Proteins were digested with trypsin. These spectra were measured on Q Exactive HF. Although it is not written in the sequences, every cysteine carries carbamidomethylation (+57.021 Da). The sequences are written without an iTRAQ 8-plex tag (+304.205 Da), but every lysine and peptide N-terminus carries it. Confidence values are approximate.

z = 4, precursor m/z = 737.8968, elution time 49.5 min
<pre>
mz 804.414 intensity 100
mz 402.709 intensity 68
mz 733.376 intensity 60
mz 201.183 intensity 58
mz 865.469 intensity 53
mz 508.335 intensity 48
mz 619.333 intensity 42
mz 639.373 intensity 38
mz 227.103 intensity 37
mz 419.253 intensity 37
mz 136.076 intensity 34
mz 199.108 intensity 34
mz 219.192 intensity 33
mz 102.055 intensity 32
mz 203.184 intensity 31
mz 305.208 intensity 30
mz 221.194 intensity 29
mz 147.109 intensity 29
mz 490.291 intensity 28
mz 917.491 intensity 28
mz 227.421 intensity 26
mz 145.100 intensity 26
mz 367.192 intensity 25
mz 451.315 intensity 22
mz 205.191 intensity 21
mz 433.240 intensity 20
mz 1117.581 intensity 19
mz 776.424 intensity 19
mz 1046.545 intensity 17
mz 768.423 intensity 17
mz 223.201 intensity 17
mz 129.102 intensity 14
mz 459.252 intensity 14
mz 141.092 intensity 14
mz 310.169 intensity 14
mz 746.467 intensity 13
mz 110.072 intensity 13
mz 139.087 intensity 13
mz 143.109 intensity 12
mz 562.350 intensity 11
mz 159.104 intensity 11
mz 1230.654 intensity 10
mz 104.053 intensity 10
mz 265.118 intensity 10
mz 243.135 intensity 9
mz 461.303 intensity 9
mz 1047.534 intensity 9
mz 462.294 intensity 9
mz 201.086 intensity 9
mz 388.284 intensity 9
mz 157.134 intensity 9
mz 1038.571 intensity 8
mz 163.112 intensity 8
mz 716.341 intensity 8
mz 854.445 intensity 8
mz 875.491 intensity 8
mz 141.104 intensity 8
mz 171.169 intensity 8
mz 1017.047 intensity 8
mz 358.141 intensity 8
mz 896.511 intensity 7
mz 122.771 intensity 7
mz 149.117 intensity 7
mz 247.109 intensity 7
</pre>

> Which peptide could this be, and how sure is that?
NAENAIEALKEYEPEMGK, probability 99%

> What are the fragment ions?
102.055 = imm. E; 104.053 = imm. M; 136.076 = imm. Y; 199.108 = int EP-CO; 201.086 = int AE; 227.103 = int EP; 243.135 = int IE; 358.141 = int PEM; 419.253 = b1; 433.240 = y5++; 451.315 = y1; 462.294 = a2; 490.291 = b2; 508.335 = y2; 562.350 = int KE; 619.333 = b3; 639.373 = y3; 716.341 = b4-NH3; 733.376 = b4; 746.467 = int EALK; 768.423 = y4; 804.414 = b5; 865.469 = y5; 896.511 = b11++; 917.491 = b6; 1046.545 = b7; 1117.581 = b8; 1230.654 = b9